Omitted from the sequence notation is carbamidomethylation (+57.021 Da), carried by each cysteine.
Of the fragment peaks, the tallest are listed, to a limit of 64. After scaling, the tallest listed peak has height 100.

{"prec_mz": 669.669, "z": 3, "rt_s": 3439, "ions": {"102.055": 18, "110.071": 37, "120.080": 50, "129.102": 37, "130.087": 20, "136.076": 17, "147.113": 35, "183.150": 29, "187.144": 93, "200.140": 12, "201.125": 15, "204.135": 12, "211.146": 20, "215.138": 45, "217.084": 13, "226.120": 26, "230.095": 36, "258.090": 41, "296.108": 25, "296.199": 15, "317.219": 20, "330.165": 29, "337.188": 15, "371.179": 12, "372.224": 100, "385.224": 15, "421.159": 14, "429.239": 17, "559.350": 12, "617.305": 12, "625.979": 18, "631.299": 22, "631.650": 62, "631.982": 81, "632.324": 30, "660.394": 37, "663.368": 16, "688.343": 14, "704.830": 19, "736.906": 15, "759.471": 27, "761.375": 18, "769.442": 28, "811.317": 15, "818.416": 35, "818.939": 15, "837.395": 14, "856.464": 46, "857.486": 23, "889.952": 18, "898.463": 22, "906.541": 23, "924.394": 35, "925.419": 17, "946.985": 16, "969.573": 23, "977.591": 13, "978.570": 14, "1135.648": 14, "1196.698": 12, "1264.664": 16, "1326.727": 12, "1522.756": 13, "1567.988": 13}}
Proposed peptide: LPCYFENLLSHFLPQK with an M+1 precursor
Assignment confidence: 90%
Other contenders: n/a
PTMs: only the fixed ones
Formula: C95H140N22O24S
Theoretical neutral mass: 2005.0132 Da
Share of listed intensity explained: 43%
From protein: NmrA-like family domain-containing protein 1 (NMRAL1, Q9HBL8)
Position in protein: 152-167
Precursor neutral mass: 2005.985 Da (M+1 peak)
Residues whose order the peaks leave open: H11-F12, P14-Q15
Assignments:
147.11 y1+
372.22 y3+
769.44 y6+
385.22 y6++
856.46 y7+
969.57 y8+
1196.70 y10+
663.37 y11++
736.91 y12++
818.42 y13++
898.46 y14++
946.99 y15++
211.15 b2+
371.18 b3+
924.39 b7+
761.38 b12++
129.10 y1-H2O+
130.09 y1-NH3+
889.95 y14-NH3++
183.15 a2+
421.16 PCY internal
811.32 PCYFEN internal
102.06 Imm-E
110.07 Imm-H
120.08 Imm-F
136.08 Imm-Y

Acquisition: Sample species: Homo sapiens. Digestion enzyme: trypsin. Fragmentation method: HCD.